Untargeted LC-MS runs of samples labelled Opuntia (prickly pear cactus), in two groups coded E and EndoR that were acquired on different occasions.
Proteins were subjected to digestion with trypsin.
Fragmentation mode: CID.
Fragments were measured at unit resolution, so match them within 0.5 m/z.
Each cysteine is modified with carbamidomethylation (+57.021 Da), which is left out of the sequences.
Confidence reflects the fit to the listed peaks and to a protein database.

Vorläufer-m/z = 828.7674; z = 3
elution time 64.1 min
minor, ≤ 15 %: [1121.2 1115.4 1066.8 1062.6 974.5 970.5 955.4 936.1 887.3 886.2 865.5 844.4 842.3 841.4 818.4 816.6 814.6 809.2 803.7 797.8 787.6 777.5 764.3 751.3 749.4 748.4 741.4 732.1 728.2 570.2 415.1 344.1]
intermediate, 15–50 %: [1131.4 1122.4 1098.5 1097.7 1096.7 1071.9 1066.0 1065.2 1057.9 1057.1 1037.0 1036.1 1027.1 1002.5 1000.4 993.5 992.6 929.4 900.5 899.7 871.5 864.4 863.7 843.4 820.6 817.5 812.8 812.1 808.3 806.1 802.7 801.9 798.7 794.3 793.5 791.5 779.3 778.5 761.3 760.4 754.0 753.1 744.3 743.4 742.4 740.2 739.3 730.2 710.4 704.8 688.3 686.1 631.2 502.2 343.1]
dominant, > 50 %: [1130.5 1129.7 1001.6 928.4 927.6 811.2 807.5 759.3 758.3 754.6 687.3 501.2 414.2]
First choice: ILEQM(+15.99)PISALEKDEIAWSAPAR
How sure: confident
PTMs: oxidation on M5; Chemical formula: C110H178N28O35S; Precursor error: +3.0 ppm; Explained intensity: 37%; Bond coverage: 12 of 21; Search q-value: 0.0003
Annotation:
343.1	y3
414.2	y4
415.1	y4 M+1
501.2	y5
502.2	y5 M+1
631.2	b5
687.3	y6
688.3	y6 M+1
758.3	y7
759.3	y7 M+1
807.5	b14++
841.4	b7
864.4	b15++
871.5	y8
899.7	b16++
927.6	y17++
992.6	b17++
1000.4	y9
1036.1	b18++
1065.2	y19++
1071.9	b19++
1115.4	y10
1129.7	y20++